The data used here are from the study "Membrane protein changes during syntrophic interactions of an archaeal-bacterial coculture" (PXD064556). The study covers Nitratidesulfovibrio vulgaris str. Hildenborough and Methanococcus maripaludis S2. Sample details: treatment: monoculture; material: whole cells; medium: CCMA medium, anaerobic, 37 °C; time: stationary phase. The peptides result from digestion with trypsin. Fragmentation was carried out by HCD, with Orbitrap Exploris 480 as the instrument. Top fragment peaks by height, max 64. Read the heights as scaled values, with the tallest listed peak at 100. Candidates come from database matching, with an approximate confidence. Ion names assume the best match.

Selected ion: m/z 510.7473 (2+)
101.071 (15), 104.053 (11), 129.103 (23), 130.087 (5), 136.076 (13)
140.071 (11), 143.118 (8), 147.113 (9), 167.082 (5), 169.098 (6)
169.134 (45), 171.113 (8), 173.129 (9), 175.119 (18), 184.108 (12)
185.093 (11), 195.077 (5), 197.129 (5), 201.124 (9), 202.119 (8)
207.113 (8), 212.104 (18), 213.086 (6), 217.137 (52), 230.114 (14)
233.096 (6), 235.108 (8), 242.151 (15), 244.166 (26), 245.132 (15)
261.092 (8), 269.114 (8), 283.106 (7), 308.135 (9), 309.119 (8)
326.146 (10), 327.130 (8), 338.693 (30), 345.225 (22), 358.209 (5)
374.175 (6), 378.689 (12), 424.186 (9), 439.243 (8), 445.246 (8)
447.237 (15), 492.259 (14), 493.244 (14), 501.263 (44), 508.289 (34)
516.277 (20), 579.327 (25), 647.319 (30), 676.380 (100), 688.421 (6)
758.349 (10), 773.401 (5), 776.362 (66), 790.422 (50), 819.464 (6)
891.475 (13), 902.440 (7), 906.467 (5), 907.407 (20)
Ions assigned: [(104.053, "imm M"), (129.103, "y1-H2O"), (130.087, "y1-NH3"), (147.113, "y1"), (217.137, "a2"), (244.166, "y2"), (245.132, "b2"), (358.209, "y3"), (374.175, "b3"), (445.246, "y4"), (516.277, "y5"), (647.319, "y6"), (758.349, "y7-H2O"), (776.362, "y7"), (907.407, "y8")]
Putative peptide: LMEMASNPK - near certain, 99%
Calculated monoisotopic mass: 1019.4780 Da
Cleavages seen: 8 of 8
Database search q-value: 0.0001
Protein: Protease HtpX homolog (htpX, Q6M072)
Protein positions: 274-282
Neutral mass: 1019.480 Da
Order taken from the database: none